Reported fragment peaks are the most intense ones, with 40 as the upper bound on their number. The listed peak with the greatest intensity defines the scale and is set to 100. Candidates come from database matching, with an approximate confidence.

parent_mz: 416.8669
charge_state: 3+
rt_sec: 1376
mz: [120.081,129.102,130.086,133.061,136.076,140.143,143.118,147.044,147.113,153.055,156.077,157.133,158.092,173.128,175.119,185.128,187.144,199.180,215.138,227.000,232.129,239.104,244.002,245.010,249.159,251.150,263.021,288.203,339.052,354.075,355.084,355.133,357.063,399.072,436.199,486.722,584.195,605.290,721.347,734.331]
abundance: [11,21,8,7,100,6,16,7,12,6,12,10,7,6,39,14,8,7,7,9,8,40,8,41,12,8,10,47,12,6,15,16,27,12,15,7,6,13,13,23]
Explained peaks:
| m/z | ion |
|---|---|
| 136.076 | imm. Y |
| 158.092 | y1-NH3 |
| 175.119 | y1 |
| 187.144 | IT-CO internal |
| 215.138 | IT internal |
| 249.159 | a2 |
| 288.203 | y2 |
| 436.199 | y7++ |
| 486.722 | y8++ |
| 605.290 | y5 |
| 734.331 | y6 |
Match: YITHESDDLR [99%]
Modified residues: none
Elemental formula: C53H81N15O20
Matched intensity: 43%
Backbone bonds with an ion: 6 of 9
From protein: Serine/threonine-protein kinase D1 (PRKD1, Q15139)
Protein positions: 859-868
Taxon: Homo sapiens
Measured neutral mass: 1247.579 Da
Residues whose order the peaks leave open: Y1-I2, S6-D8

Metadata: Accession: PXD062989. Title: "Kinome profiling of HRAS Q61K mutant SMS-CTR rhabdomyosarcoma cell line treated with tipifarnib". Organism(s): Homo sapiens. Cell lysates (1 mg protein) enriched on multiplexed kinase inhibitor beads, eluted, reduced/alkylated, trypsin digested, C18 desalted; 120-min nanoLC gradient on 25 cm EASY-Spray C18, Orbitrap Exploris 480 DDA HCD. Recorded for this sample: strain: SMS-CTR; material: rhabdomyosarcoma cell line; genotype: HRAS Q61K mutant; extract: multiplexed kinase inhibitor bead enrichment. Protease: trypsin. Fragmentation technique: HCD.